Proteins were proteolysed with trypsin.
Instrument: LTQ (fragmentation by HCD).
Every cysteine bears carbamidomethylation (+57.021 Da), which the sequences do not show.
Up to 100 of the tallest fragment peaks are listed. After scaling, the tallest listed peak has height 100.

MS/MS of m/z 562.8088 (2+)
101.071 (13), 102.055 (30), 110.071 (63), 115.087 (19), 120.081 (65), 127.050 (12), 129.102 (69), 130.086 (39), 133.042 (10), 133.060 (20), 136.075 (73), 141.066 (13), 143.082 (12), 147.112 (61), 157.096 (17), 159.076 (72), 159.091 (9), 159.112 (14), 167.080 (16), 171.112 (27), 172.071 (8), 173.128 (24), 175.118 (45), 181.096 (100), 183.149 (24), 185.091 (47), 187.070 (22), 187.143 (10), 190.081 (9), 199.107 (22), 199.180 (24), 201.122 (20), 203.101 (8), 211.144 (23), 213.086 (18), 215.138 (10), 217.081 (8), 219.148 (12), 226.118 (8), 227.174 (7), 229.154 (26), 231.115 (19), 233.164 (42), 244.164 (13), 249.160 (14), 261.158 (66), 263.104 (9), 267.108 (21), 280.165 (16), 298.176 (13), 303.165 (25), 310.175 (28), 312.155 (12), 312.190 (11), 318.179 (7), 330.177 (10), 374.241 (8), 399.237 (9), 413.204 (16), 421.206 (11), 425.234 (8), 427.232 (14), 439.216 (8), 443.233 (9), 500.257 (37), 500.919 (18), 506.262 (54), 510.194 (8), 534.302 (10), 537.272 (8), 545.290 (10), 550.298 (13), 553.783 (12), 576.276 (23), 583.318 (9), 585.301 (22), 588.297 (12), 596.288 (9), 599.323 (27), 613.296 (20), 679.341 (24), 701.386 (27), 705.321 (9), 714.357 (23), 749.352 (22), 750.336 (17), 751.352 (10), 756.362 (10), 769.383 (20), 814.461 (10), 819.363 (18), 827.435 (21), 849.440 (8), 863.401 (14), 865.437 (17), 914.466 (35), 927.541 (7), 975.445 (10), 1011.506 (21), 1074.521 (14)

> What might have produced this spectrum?
1) IPSLDVGPNGR (prob. 99%)

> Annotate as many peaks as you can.
y1: 175.118
a2: 183.149
b2: 211.144
b3-H2O: 280.165
b3: 298.176
y4: 443.233
y5: 500.257
y10²⁺: 506.262
y6: 599.323
y7: 714.357
y8: 827.435
y9: 914.466

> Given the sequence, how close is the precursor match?
Calculation gives m/z 562.8066, hence an error of +4.0 ppm.

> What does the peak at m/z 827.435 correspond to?
That peak, m/z 827.435, is y8: the last 8 residues (LDVGPNGR), charge 1+.

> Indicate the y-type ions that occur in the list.
y1, y4, y5, y6, y7, y8, y9 and y10.